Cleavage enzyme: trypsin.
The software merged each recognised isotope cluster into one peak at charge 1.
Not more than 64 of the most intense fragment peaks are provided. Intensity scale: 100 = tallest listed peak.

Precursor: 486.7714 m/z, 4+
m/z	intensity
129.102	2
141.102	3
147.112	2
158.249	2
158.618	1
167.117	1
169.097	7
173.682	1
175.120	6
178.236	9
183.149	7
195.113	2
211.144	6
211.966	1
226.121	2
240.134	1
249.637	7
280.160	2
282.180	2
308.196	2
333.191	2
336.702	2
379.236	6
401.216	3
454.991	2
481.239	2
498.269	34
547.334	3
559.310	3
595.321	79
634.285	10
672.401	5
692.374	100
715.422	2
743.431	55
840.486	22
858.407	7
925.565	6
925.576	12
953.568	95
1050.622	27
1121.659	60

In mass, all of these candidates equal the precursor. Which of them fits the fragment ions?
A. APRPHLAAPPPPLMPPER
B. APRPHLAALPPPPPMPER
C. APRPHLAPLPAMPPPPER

C, sequence APRPHLAPLPAMPPPPER.

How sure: 99%
Fragment assignments:
a2 141.102
internal-PP-CO 167.117
b2 169.097
y1 175.120
internal-PL-CO 183.149
internal-PP 195.113
internal-PL 211.144
y4²⁺ 249.637
b5²⁺ 280.160
internal-LAP 282.180
internal-PLP 308.196
b6²⁺ 336.702
internal-APLP 379.236
y3 401.216
y4-NH3 481.239
y4 498.269
b5 559.310
y5 595.321
b6 672.401
y6 692.374
b7 743.431
b8 840.486
a9 925.576
b9 953.568
b10 1050.622
b11 1121.659